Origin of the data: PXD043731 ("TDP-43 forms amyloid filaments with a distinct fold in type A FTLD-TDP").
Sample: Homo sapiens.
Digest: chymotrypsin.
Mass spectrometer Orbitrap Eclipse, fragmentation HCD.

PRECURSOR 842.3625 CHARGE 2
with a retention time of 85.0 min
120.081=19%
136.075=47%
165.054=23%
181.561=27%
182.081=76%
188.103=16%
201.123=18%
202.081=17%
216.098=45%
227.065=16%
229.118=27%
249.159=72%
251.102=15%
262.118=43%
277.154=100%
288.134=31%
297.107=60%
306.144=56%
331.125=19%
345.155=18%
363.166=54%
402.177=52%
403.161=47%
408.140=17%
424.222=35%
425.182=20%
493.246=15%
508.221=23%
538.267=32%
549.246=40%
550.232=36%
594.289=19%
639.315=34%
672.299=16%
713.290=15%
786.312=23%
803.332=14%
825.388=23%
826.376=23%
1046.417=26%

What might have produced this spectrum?
NSELNNMQDLVEDY, 99%

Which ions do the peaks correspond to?
182.08 y1 | 297.11 y2 | 202.08 b2 | 331.13 b3 | 672.30 b6 | 803.33 b7 | 1046.42 b9 | 408.14 y3-18 | 786.31 b7-17 | 136.08 imm. Y